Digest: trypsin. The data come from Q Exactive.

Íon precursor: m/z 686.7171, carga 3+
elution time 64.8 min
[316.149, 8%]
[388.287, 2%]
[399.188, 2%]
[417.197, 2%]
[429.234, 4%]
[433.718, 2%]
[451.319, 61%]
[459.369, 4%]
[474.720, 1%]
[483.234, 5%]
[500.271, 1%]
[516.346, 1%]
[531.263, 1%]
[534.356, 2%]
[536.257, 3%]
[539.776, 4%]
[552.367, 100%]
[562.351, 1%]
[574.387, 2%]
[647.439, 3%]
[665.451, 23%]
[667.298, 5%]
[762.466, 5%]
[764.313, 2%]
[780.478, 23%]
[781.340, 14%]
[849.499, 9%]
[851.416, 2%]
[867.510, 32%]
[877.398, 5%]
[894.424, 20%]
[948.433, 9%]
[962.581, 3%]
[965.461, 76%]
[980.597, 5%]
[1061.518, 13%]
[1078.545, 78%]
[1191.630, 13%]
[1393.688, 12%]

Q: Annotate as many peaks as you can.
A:
451.319	y1 +K[TMTpro]
552.367	y2 +T
665.451	y3 +L
780.478	y4 +D
867.510	y5 +S
980.597	y6 +L
536.257	b6
667.298	b7 +M
781.340	b8 +N
894.424	b9 +I
965.461	b10 +A
483.234	b10++
1078.545	b11 +L
539.776	b11++
1191.630	b12 +L
1393.688	b14 +SD
534.356	y2-H2O
647.439	y3-H2O
762.466	y4-H2O
849.499	y5-H2O
962.581	y6-H2O
764.313	b8-NH3
877.398	b9-NH3
948.433	b10-NH3
474.720	b10-NH3++
1061.518	b11-NH3
531.263	b11-NH3++
316.149	internal LSD
417.197	internal SDLT
429.234	internal LLSD

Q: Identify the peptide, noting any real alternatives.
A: NGGLGHMNIALLSDLTK[TMTpro]
ID confidence: secure, 99%
Not ruled out: none

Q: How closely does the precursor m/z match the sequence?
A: Against the calculated m/z of 686.7161, the error is +1.5 ppm.